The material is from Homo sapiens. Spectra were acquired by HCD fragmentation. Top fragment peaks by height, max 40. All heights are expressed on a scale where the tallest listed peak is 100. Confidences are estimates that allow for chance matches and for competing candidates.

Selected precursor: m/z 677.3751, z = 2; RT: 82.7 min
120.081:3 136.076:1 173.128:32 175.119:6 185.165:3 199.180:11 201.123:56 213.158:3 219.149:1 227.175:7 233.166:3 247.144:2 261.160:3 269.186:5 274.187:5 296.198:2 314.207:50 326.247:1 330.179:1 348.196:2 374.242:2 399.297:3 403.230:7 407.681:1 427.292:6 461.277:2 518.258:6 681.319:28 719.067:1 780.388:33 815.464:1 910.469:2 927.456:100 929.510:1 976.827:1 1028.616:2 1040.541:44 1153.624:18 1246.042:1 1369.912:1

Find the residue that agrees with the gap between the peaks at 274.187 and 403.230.
A difference of 129.043 is observed; it matches glutamate (E), residue mass 129.043.

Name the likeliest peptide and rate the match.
{"SLLIFVYDEVR": "99%"}

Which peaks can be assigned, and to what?
927.456 y7, 201.123 b2, 314.207 b3, 1040.541 y8, 780.388 y6, 173.128 a2, 681.319 y5, 1153.624 y9, 199.180 internal LL-CO, 227.175 internal LL, 403.230 y3, 518.258 y4, 427.292 b4, 175.119 y1, 274.187 y2, 261.160 internal IF, 120.081 immonium F, 399.297 a4, 233.166 internal IF-CO, 247.144 internal FV, 374.242 internal LIF, 296.198 b3-H2O, 219.149 internal FV-CO, 136.076 immonium Y

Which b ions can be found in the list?
b2, b3 and b4.

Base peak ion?
Identity of m/z 927.456: y7 - the last 7 residues (FVYDEVR), charge 1+.

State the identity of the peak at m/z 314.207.
m/z 314.207 represents b3, namely the first 3 residues (SLL), charge 1+.